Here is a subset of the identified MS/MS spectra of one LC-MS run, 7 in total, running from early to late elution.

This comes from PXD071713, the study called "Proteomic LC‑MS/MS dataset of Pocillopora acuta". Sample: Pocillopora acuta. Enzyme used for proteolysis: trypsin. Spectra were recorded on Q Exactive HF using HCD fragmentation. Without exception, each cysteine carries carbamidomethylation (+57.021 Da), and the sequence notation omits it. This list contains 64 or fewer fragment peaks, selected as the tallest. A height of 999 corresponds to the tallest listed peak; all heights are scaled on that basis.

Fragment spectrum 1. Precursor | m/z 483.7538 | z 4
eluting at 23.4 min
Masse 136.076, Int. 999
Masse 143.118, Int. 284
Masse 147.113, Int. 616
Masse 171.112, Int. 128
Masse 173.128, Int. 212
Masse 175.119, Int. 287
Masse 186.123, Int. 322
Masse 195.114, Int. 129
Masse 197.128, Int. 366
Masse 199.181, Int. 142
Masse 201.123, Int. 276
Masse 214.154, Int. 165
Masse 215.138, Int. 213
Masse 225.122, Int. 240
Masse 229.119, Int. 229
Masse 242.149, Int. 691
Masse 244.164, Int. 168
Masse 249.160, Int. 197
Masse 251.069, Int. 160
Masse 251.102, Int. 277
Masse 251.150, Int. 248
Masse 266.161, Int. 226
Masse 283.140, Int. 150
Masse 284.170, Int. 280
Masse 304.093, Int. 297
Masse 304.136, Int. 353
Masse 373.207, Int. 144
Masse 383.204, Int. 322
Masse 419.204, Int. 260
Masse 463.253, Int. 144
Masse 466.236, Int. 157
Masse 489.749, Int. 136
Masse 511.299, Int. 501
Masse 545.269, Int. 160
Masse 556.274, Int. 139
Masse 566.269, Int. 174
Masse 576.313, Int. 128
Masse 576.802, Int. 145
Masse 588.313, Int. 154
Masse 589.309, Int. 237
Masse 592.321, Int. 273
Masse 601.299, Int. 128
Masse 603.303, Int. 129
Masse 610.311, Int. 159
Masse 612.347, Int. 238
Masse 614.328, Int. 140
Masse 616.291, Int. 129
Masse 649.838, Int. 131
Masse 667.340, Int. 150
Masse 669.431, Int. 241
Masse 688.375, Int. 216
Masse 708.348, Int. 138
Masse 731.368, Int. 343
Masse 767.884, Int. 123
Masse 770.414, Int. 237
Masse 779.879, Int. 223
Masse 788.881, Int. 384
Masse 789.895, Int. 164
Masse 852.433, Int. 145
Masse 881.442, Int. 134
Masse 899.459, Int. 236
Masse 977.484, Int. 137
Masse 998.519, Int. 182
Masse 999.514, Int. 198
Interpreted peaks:
147.11 y1 +K
284.17 y2 +H
511.30 y5 +GGI
612.35 y6 +T
770.41 y8 +GT
899.46 y9 +E
998.52 y10 +V
592.32 y12++ +GK
649.84 y13++ +N[Deamidated]
731.37 y14++ +Y
788.88 y15++ +D
242.15 b2 +LQ
266.16 y2-H2O
881.44 y9-H2O
779.88 y15-H2O++
225.12 b2-NH3
616.29 b5-NH3
214.15 a2
143.12 internal-GI-CO
171.11 internal-GI
186.12 internal-GK
201.12 internal-ID-CO
229.12 internal-ID
251.15 internal-IH
136.08 immonium Y
999.51 y10 M+1
Candidates, best first: {"LQIDYN[Deamidated]GKVEGTTGGIHK picked at isotope +1": 0.90}
PTMs: deamidation on N6
Bond coverage: 12 of 17
Source protein: Uncharacterized protein (PMEA_00028557, A0AAU9VZM7)
Order not shown by the fragments: L1-Q2, G7-K8, G11-T12, G14-I16

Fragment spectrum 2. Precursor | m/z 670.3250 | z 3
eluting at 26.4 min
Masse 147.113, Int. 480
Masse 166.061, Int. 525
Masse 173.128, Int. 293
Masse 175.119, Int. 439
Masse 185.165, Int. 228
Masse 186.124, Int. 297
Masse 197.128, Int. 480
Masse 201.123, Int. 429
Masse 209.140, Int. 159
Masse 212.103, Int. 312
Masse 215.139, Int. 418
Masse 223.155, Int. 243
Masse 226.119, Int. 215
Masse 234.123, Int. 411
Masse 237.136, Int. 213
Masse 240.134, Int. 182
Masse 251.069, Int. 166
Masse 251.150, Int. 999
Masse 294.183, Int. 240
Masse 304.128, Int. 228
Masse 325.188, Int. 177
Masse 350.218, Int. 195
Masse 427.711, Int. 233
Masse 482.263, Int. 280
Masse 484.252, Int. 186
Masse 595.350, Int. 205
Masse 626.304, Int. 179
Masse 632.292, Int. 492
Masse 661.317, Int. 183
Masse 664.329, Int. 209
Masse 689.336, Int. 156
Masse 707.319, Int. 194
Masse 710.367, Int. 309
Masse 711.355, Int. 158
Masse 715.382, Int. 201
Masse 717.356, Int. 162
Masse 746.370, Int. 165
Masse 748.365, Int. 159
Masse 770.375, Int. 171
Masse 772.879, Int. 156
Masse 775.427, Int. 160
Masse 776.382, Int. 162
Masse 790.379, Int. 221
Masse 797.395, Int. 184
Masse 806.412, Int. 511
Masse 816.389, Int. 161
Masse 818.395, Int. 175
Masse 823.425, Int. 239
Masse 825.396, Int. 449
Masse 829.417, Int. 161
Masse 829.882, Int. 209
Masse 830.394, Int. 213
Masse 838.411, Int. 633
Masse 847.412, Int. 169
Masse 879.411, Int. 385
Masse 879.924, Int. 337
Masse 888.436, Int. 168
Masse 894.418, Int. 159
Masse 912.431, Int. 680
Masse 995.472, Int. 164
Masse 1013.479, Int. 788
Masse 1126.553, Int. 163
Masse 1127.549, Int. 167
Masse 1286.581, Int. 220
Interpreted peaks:
147.11 y1 +K
294.18 y2 +F
482.26 y4 +ST
595.35 y5 +I
710.37 y6 +D
825.40 y7 +D
912.43 y8 +S
1013.48 y9 +T
1126.55 y10 +L
1286.58 y11 +C
829.88 y14++ +DKE
879.41 y15++ +V
251.15 b2 +IH
350.22 b3 +V
707.32 b12++
894.42 y8-H2O
995.47 y9-H2O
223.16 a2
664.33 p-NH3+++
1127.55 y10 M+1
Candidates, best first: {"IHVDKECLTSDDISTFK picked at isotope +1": 0.99}
PTMs: only the fixed ones
Bond coverage: 12 of 16
Order not shown by the fragments: I1-H2, D4-E6, S14-T15

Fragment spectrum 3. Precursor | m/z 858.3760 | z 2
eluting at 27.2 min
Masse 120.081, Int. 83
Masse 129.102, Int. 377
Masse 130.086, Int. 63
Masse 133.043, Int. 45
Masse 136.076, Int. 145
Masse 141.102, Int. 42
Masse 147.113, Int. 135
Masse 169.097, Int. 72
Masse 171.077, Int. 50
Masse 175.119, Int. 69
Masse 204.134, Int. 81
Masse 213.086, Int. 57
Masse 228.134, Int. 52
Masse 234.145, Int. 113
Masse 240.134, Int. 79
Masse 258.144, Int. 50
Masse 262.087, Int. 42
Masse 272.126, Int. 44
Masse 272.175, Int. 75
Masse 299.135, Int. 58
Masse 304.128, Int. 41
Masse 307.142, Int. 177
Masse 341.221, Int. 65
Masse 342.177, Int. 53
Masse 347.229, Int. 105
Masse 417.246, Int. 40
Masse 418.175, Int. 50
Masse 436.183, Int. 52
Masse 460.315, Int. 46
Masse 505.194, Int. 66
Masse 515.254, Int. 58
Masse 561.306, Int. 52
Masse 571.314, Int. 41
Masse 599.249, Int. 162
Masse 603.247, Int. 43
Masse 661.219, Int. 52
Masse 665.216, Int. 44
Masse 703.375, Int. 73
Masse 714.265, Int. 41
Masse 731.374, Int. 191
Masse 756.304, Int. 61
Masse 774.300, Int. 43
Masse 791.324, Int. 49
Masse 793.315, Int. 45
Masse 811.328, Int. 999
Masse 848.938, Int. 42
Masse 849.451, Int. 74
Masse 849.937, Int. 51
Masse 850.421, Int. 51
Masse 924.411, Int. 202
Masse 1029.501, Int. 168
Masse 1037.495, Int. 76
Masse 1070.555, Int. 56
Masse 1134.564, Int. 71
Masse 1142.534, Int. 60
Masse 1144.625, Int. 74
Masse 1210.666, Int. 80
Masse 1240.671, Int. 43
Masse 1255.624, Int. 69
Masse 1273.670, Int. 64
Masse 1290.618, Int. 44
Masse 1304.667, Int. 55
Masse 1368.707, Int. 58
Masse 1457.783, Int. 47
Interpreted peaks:
147.11 y1 +K
307.14 y2 +C
436.18 y3 +E
599.25 y4 +Y
714.27 y5 +D
811.33 y6 +P
924.41 y7 +I
1037.50 y8 +L
791.32 b7
129.10 y1-H2O
130.09 y1-NH3
418.18 y3-H2O
793.32 y6-H2O
171.08 b2-H2O
272.13 b3-H2O
661.22 b6-NH3
774.30 b7-NH3
213.09 internal-PD
228.13 internal-NL
262.09 internal-TC
342.18 internal-NNL
505.19 internal-PDYE
133.04 immonium C(cam)
136.08 immonium Y
Candidates, best first: {"STTCNNLIPDYECK picked at isotope +1": 0.99}
PTMs: only the fixed ones
Bond coverage: 8 of 13
Source protein: Uncharacterized protein (pdam_00023982, A0A3M6UMP9)
Order not shown by the fragments: S1-N6

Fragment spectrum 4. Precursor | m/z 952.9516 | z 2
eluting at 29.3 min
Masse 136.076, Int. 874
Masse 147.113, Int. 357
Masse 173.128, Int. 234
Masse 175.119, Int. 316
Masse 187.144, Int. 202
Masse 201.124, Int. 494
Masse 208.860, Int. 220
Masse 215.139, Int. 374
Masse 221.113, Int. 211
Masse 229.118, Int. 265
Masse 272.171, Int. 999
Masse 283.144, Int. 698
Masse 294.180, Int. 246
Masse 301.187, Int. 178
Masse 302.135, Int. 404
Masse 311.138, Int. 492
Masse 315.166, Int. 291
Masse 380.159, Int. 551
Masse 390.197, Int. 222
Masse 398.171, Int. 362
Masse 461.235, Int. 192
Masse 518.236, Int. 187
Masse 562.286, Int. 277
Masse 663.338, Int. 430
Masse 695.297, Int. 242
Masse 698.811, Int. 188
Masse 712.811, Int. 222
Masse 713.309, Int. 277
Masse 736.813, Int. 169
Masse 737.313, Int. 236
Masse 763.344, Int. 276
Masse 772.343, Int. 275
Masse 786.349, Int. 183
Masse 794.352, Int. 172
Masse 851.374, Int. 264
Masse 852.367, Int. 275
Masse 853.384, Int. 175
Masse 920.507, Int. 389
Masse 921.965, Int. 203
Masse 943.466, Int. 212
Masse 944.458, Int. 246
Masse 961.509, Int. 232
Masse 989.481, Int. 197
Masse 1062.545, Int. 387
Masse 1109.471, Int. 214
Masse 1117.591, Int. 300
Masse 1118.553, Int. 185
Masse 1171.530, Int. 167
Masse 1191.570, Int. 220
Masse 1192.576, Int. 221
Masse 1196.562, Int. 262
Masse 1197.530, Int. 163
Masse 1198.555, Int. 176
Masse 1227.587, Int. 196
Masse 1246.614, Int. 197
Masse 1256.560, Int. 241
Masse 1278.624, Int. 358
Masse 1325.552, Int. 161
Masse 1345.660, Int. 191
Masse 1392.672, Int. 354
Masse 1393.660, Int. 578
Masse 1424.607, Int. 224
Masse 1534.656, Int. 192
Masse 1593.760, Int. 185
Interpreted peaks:
147.11 y1 +K
390.20 y3 +NE
461.24 y4 +A
562.29 y5 +T
663.34 y6 +T
961.51 y9 +GQI
1062.55 y10 +T
1191.57 y11 +E
1278.62 y12 +S
1393.66 y13 +N[Deamidated]
1593.76 y15 +SI
311.14 b2 +YF
398.17 b3 +S
713.31 b6 +IN[Deamidated]S
943.47 y9-H2O
944.46 y9-NH3
380.16 b3-H2O
695.30 b6-H2O
283.14 a2
136.08 immonium Y
1192.58 y11 M+1
Candidates, best first: {"YFSIN[Deamidated]SETGQITTANEK picked at isotope +1": 0.90}
PTMs: deamidation on N5
Bond coverage: 12 of 16
Source protein: Uncharacterized protein (PMEA_00028557, A0AAU9VZM7)
Order not shown by the fragments: Y1-F2, G9-I11, N15-E16

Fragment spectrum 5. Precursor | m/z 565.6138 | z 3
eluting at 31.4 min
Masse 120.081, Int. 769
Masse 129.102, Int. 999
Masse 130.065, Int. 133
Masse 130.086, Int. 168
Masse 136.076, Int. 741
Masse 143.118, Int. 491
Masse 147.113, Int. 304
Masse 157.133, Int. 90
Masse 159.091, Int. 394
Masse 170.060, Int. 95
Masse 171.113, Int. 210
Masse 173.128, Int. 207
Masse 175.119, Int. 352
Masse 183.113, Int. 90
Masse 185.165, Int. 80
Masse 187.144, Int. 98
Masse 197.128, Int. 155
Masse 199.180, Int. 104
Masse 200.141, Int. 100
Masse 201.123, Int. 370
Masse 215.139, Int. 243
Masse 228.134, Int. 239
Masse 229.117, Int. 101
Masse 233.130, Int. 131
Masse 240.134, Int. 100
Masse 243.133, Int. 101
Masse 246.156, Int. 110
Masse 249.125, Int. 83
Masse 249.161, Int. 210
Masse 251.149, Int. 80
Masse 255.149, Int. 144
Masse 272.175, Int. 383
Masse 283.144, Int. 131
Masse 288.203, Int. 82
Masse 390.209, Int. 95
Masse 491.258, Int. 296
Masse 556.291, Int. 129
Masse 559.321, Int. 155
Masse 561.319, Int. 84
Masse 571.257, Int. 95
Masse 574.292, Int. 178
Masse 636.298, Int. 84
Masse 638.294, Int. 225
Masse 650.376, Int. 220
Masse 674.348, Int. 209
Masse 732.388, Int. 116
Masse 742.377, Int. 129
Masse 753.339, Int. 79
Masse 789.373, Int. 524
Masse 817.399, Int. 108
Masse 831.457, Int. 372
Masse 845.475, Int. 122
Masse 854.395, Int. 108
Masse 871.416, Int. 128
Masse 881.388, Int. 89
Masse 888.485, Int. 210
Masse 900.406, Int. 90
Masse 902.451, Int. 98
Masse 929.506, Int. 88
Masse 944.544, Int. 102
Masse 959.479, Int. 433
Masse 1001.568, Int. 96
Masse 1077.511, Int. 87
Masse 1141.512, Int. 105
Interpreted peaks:
175.12 y1 +R
390.21 y3 +SQ
491.26 y4 +T
638.29 y5 +M[Oxidation]
881.39 y7 +GW
1141.51 y9 +PY
571.26 y9++
574.29 y5-CH4SO
817.40 y7-CH4SO
1077.51 y9-CH4SO
249.16 a2
120.08 immonium F
136.08 immonium Y
159.09 immonium W
Candidates, best first: {"LYKFPYGWM[Oxidation]TSQR picked at isotope +2": 0.85}
PTMs: oxidation on M9
Bond coverage: 6 of 12
Order not shown by the fragments: L1-F4, P5-Y6, G7-W8, S11-Q12

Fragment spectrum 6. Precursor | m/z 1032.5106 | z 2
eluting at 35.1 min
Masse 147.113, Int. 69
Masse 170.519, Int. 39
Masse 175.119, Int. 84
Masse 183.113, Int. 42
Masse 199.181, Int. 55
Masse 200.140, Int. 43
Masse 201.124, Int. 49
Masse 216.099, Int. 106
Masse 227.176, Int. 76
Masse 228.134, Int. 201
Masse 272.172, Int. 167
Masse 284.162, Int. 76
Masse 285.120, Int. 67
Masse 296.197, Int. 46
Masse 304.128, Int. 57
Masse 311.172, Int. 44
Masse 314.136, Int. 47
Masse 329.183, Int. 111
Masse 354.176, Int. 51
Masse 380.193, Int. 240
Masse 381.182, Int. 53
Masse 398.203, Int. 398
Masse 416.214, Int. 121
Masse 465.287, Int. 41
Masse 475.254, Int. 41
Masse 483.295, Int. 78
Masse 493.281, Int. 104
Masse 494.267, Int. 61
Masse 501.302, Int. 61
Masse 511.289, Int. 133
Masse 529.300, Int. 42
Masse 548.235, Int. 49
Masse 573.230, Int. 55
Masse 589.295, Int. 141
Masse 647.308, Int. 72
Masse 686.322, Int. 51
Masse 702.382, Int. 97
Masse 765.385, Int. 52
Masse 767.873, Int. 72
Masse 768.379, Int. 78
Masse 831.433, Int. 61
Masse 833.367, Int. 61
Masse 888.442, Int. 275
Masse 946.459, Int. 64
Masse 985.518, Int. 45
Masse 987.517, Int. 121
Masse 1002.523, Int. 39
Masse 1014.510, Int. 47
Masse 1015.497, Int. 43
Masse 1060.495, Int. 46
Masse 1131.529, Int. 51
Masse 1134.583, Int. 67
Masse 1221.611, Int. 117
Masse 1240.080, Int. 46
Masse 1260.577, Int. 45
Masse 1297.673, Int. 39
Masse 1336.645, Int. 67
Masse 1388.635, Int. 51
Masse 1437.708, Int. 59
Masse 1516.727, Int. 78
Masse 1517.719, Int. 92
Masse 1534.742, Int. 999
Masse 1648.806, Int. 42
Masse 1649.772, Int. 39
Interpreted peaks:
147.11 y1 +K
475.25 y4 +AEQ
589.30 y5 +N
702.38 y6 +I
831.43 y7 +E
888.44 y8 +G
987.52 y9 +V
494.27 y9++
1134.58 y10 +F
1221.61 y11 +S
1336.65 y12 +D
1437.71 y13 +T
1534.74 y14 +P
767.87 y14++
228.13 b2 +LN
329.18 b3 +T
416.21 b4 +S
529.30 b5 +I
1516.73 y14-H2O
1517.72 y14-NH3
311.17 b3-H2O
398.20 b4-H2O
511.29 b5-H2O
200.14 a2
501.30 a5
183.11 internal-SI-H2O
201.12 internal-SI
216.10 internal-NT
314.14 internal-PTD
548.24 internal-PTDSF
647.31 internal-PTDSFV
768.38 y14++ M+1
Candidates, best first: {"LNTSIPTDSFVGEINAEQK picked at isotope +1": 0.90}
PTMs: none
Bond coverage: 15 of 18
Order not shown by the fragments: L1-N2, A16-Q18

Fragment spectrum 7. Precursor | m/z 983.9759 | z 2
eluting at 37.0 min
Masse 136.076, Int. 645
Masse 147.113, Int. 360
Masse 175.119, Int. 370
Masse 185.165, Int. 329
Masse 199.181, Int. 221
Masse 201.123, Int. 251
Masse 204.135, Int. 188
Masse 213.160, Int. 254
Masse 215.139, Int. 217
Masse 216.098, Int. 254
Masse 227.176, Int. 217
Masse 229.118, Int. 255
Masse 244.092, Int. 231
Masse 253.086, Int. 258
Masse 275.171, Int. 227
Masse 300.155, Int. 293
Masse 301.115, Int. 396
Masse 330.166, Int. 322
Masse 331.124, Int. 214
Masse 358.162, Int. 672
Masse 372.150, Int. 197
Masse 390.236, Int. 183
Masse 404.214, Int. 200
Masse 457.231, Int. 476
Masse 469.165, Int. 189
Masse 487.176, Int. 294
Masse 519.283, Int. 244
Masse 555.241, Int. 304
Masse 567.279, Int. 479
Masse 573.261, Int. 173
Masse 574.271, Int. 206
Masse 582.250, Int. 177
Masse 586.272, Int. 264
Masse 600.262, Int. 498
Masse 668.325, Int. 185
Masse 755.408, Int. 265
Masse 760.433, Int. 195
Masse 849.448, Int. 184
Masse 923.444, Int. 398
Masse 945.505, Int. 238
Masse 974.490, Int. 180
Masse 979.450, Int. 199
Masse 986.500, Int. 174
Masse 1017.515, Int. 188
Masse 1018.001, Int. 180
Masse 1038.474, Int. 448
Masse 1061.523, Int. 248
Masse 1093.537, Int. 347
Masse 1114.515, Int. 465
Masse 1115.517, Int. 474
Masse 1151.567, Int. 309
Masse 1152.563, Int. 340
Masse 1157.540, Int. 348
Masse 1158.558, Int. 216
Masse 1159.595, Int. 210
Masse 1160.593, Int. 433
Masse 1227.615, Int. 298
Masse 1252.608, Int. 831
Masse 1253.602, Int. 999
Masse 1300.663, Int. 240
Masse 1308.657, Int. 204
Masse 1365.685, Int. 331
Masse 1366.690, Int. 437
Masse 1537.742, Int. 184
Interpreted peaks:
147.11 y1 +K
204.14 y2 +G
275.17 y3 +A
404.21 y4 +E
567.28 y5 +Y
923.44 y9
1038.47 y10 +D
1151.57 y11 +L
1252.61 y12 +T
1365.69 y13 +I
301.12 b3 +DGQ
372.15 b4 +A
487.18 b5 +D
600.26 b6 +L
469.17 b5-H2O
582.25 b6-H2O
244.09 internal-GGE
300.16 internal-ADL
330.17 internal-TLD
136.08 immonium Y
1152.56 y11 M+1
1253.60 y12 M+1
1366.69 y13 M+1
Candidates, best first: {"DGQADLITLDGGEIYEAGK picked at isotope +2": 0.99}
PTMs: none
Bond coverage: 13 of 18
Order not shown by the fragments: D1-Q3, G11-I14